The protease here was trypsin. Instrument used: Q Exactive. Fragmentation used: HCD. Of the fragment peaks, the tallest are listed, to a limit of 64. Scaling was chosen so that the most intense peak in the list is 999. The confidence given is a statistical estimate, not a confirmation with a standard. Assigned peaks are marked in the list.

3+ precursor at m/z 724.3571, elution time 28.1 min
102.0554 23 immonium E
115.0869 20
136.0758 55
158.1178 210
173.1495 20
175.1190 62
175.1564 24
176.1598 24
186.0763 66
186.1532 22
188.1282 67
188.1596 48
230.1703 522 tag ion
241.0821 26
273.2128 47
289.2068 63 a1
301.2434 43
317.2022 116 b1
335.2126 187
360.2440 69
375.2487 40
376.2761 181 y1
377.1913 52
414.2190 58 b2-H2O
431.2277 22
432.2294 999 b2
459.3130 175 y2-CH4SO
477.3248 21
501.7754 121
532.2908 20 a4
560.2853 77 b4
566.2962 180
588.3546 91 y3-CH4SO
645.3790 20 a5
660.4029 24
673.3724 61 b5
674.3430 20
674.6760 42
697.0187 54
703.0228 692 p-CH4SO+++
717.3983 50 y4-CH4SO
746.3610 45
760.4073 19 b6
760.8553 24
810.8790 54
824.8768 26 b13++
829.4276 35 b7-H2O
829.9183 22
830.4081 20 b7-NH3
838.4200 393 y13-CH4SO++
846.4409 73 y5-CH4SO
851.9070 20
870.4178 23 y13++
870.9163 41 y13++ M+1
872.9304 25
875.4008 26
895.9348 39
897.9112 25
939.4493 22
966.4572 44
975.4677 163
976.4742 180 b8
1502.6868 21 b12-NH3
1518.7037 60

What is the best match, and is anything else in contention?
(tmt)-SN(deam)GALSSEEREEEM(ox)K(tmt) (99%)

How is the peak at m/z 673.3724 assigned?
That's b5 at m/z 673.3724, in other words the first 5 residues (SNGAL), charge 1+.

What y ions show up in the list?
y1 and y13.